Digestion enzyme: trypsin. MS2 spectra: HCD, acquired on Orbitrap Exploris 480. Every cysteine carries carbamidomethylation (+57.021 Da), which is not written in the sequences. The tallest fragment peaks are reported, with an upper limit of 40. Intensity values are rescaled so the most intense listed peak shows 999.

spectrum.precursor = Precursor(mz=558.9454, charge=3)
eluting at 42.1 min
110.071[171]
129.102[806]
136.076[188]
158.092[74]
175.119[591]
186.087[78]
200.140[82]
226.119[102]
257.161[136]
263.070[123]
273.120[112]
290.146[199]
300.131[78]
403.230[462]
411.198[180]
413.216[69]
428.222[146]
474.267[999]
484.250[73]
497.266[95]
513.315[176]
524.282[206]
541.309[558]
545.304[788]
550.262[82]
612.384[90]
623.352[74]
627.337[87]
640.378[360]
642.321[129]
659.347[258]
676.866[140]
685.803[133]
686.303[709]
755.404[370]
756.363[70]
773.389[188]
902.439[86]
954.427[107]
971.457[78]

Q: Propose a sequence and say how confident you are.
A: KGQNIVDM(ox)NNAAIDR
Chance of being right: 99%

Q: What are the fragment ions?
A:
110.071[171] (?)
129.102[806] (?)
136.076[188] (?)
158.092[74] (y1-NH3+)
175.119[591] (y1+)
186.087[78] (internal GQ)
200.140[82] (?)
226.119[102] (?)
257.161[136] (?)
263.070[123] (internal DM(ox))
273.120[112] (y2-NH3+)
290.146[199] (y2+)
300.131[78] (internal GQN)
403.230[462] (y3+)
411.198[180] (b4-NH3+)
413.216[69] (internal GQNI)
428.222[146] (b4+)
474.267[999] (y4+)
484.250[73] (?)
497.266[95] (?)
513.315[176] (a5+)
524.282[206] (b5-NH3+)
541.309[558] (b5+)
545.304[788] (y5+)
550.262[82] (?)
612.384[90] (a6+)
623.352[74] (b6-NH3+)
627.337[87] (?)
640.378[360] (b6+)
642.321[129] (y6-NH3+)
659.347[258] (y6+)
676.866[140] (?)
685.803[133] (?)
686.303[709] (?)
755.404[370] (b7+)
756.363[70] (y7-NH3+)
773.389[188] (y7+)
902.439[86] (b8+)
954.427[107] (?)
971.457[78] (y9-CH4SO+)